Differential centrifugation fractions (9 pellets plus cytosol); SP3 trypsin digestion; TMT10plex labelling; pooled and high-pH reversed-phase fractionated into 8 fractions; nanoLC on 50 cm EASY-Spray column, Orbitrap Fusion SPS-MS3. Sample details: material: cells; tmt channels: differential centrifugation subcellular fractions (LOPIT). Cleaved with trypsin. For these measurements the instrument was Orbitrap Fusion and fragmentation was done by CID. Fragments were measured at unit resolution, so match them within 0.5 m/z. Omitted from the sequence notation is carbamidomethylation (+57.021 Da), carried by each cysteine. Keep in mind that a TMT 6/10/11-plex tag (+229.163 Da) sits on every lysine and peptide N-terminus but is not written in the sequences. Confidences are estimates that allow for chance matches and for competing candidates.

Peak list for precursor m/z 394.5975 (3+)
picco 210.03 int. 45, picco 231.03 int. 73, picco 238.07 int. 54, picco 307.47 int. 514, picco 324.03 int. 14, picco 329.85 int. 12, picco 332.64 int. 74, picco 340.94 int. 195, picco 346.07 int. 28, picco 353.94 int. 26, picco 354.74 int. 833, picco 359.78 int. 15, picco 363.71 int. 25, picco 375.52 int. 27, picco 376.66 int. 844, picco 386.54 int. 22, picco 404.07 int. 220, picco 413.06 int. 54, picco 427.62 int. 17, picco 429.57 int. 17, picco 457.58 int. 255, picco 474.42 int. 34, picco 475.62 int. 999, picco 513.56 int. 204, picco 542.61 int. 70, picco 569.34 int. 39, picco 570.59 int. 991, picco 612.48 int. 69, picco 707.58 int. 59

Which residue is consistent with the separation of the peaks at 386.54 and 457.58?
Difference 71.04, in line with alanine (A) (residue mass 71.04).

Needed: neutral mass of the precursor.
The m/z less the proton mass (1.00728), all multiplied by 3, is 1180.771 Da.

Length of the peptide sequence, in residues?
7 amino acid residues.

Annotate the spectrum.
y4++ (363.71) | y1 (376.66) | b2 (386.54) | b6++ (404.07) | a3 (429.57) | b3 (457.58) | y2 (475.62) | b4 (570.59) | b5 (707.58)

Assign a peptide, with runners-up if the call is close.
VGALHVK, probability 99%

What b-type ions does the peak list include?
b2, b3, b4, b5 and b6.

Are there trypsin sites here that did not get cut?
Zero.